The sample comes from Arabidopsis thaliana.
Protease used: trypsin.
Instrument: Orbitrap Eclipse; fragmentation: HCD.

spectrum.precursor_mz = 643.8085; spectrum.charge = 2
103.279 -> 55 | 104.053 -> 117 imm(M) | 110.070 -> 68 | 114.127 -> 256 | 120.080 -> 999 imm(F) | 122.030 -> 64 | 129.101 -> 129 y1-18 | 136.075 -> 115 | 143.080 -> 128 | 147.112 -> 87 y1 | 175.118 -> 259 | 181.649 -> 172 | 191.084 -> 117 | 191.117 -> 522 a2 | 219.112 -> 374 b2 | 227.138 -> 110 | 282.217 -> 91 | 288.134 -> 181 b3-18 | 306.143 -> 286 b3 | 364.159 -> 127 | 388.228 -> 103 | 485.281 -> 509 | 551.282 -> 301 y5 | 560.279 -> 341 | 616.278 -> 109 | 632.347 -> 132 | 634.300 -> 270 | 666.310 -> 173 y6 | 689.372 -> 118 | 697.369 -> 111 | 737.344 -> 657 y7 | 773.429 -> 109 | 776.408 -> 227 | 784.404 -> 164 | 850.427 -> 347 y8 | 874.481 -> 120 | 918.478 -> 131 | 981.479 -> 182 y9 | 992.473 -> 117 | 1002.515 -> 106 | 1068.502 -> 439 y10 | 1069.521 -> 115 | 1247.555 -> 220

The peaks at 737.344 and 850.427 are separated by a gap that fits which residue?
The interval measures 113.083 and matches leucine or isoleucine (L/I), residue mass 113.084.

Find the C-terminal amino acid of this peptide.
K, that is, lysine.

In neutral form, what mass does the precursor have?
Taking the proton mass 1.00728 off the m/z and then multiplying by 2 gives 1285.602 Da.

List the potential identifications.
FASMIADAGFEK
P(correct): 99%

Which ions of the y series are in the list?
y1, y5, y6, y7, y8, y9 and y10.